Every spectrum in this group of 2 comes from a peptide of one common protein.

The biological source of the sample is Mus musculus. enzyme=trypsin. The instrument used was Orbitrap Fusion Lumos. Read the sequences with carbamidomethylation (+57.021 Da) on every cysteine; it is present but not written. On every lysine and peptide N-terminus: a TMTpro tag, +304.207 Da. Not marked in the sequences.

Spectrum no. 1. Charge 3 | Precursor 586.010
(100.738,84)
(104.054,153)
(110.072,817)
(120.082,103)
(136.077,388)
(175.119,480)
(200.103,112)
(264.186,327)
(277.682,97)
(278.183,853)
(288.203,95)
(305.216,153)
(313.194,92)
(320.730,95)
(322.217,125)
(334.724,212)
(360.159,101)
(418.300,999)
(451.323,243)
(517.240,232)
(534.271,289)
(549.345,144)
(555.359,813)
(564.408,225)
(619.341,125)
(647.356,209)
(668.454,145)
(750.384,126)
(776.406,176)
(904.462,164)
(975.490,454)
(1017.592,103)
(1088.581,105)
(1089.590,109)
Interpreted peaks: 110.072 immonium H | 120.082 immonium F | 175.119 y1+ | 200.103 internal AQ | 278.183 b2++ | 305.216 whole tag | 334.724 b3++ | 360.159 internal PFD | 418.300 b1+ | 517.240 y4-NH3+ | 534.271 y4+ | 555.359 b2+ | 647.356 y5+ | 668.454 b3+ | 776.406 y6+ | 904.462 y7+ | 975.490 y8+ | 1088.581 y9+ | 1089.590 y9+ isotope
Candidate sequences:
1) LHLIAQELPFDR	firm

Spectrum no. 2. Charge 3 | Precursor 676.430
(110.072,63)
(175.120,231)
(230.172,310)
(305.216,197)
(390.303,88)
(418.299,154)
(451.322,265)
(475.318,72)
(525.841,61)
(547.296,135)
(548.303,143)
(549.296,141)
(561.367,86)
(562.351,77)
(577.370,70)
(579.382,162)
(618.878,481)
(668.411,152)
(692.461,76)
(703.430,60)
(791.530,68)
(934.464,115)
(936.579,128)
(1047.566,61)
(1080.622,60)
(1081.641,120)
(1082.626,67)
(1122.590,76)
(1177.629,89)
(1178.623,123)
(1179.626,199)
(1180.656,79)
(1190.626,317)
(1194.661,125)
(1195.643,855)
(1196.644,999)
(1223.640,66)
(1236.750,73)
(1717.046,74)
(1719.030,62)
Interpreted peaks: 305.216 whole tag | 390.303 a1+ | 418.299 b1+ | 451.322 y1+ | 525.841 b4++ | 561.367 b5++ | 562.351 y2-NH3+ | 579.382 y2+ | 618.878 b6++ | 668.411 b7++ | 692.461 y3+ | 791.530 y4+ | 1236.750 b6+
Candidate sequences:
1) IKEAADVIQK	firm

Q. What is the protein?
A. Exocyst complex component 5 (Exoc5, Q3TPX4).

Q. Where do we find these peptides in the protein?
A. IKEAADVIQK (156-165), LHLIAQELPFDR (166-177).

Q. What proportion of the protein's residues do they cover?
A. In residues: 22 of 708, or 3%.